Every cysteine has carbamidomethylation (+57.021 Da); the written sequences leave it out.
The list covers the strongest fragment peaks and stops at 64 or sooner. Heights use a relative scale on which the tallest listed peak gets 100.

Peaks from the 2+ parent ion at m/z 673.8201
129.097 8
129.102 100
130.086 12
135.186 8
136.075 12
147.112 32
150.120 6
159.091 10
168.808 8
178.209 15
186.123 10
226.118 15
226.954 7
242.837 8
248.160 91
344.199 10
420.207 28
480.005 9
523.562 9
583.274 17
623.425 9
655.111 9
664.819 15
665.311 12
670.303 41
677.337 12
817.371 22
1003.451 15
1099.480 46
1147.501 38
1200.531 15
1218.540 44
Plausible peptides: {"KAGSWFSYGDTK": 0.99}
PTMs: none
Formula: C62H87N15O19
Calculated monoisotopic mass: 1345.6303 Da
Precursor error: -3.4 ppm
Matched intensity: 81%
Bond coverage: 9 of 11
Protein: Protein RecA (recA, A5FLA2)
Residues: 288-299
Precursor neutral mass: 1345.626 Da
Residues the ladder does not order: G3-S4, G9-D10
Assigned peaks: y1-H2O at 129.102, y1-NH3 at 130.086, immonium Y at 136.075, y1 at 147.112, immonium W at 159.091, y2 at 248.160, y4 at 420.207, y5 at 583.274, p-H2O^2+ at 664.819, p-NH3^2+ at 665.311, y6 at 670.303, b6 at 677.337, y7 at 817.371, y8 at 1003.451, b10 at 1099.480, y10 at 1147.501, b11 at 1200.531, y11 at 1218.540

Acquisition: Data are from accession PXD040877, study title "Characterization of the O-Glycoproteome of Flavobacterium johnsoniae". The biological source of the sample is Flavobacterium johnsoniae UW101. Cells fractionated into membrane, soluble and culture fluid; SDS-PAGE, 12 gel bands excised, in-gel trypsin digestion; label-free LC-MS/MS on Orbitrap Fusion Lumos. Protein digestion was performed with trypsin. The instrument was Orbitrap Fusion Lumos.